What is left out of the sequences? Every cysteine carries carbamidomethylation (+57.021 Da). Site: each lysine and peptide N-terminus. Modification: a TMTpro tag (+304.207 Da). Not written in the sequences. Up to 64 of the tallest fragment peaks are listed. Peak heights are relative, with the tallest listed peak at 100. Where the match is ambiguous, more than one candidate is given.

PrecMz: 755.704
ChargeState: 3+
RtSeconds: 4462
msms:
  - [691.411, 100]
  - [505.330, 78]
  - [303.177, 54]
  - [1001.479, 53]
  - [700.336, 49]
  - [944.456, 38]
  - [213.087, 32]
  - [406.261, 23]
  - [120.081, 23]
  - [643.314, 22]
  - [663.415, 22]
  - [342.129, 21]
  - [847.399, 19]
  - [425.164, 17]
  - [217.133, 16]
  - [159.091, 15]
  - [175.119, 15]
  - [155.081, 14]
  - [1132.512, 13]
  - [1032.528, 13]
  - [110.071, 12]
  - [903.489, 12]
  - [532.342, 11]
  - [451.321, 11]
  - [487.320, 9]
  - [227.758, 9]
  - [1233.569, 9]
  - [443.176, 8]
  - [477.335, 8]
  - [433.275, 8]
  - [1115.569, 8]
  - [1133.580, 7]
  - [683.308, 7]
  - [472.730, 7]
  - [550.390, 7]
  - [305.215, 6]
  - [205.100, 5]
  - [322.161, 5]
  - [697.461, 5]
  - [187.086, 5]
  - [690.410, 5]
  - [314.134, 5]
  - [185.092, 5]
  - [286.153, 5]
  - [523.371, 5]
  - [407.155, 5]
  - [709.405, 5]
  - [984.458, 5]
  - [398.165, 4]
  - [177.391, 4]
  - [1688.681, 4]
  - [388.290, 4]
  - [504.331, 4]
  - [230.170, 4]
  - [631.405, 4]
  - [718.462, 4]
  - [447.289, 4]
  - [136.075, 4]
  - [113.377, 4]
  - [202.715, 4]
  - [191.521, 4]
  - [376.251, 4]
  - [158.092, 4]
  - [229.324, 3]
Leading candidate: TVWPDETMGPFGPQDQR, almost certain, 99%
Modifications: only the fixed ones
Elemental formula: C94[13C]7H150N24[15N]2O31S
Explained intensity: 79%
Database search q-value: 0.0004
Source protein: Cobalamin trafficking protein CblD (MMADHC, Q9H3L0)
Neutral mass: 2264.090 Da
Order taken from the database: P4-D5, P13-D15
Assignments: 120.081 -> immonium F | 155.081 -> GP internal | 158.092 -> y1-NH3 | 159.091 -> immonium W | 175.119 -> y1 | 185.092 -> PD-CO internal | 213.087 -> PD internal | 286.153 -> y2-NH3 | 303.177 -> y2 | 305.215 -> cleaved tag | 322.161 -> y5^2 | 342.129 -> PDE internal | 398.165 -> GPQD internal | 406.261 -> b1 | 443.176 -> PDET internal | 472.730 -> y8^2 | 477.335 -> a2 | 487.320 -> b2-H2O | 505.330 -> b2 | 643.314 -> y5 | 663.415 -> a3 | 683.308 -> y6-NH3 | 691.411 -> b3 | 700.336 -> y6 | 847.399 -> y7 | 903.489 -> b5 | 944.456 -> y8 | 984.458 -> y9-NH3 | 1001.479 -> y9 | 1032.528 -> b6 | 1115.569 -> b7-H2O | 1132.512 -> y10 | 1133.580 -> b7 | 1233.569 -> y11

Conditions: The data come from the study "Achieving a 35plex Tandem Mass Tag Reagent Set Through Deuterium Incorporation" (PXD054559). Taxon: Homo sapiens. The sample: material: cells. The protease here was trypsin. Ion dissociation was performed by HCD.